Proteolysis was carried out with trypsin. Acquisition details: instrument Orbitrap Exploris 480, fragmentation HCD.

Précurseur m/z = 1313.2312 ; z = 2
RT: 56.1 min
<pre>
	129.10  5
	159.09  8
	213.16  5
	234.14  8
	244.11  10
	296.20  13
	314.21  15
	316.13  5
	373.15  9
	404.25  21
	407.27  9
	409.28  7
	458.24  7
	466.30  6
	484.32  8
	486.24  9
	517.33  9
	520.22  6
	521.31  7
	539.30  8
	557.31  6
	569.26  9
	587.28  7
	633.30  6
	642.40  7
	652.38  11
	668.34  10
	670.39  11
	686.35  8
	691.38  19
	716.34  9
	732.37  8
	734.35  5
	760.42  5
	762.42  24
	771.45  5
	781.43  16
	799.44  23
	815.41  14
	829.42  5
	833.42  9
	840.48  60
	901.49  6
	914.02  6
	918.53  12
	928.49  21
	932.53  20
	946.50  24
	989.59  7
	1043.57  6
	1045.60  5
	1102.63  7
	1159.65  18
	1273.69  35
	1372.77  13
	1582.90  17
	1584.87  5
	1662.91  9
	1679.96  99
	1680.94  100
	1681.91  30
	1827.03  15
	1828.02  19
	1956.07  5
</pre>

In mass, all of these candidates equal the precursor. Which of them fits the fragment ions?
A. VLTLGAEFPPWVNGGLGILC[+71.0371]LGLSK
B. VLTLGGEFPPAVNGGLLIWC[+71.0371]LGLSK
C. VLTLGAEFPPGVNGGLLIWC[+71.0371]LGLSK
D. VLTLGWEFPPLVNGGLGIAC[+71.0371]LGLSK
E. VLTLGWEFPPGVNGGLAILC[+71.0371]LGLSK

D.

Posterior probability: 90%
Peak labels: y17 (1679.96), y17^2 (840.48), y13 (1273.69), b8 (946.50), y7 (762.42), b7 (799.44), y4 (404.25), b8-H2O (928.49), y9 (932.53), y18+i (1828.02), y6 (691.38), y12 (1159.65), y16 (1582.90), b7-H2O (781.43), b3 (314.21), y18 (1827.03), y14 (1372.77), b3-H2O (296.20), b6-H2O (652.38), b6 (670.39), GW internal (244.11), PPLV internal (407.27), y5 (517.33), GWE internal (373.15), y17-NH3 (1662.91), LGWE internal (486.24), immonium W (159.09), y2 (234.14), b5 (484.32), y11 (1102.63), b4-H2O (409.28), TLGW internal (458.24), a6 (642.40), PPLVN internal (521.31), y18^2 (914.02), b5-H2O (466.30), b9 (1043.57), GWEF internal (520.22), b2 (213.16), y10 (1045.60), y1-H2O (129.10), y19 (1956.07), WE internal (316.13)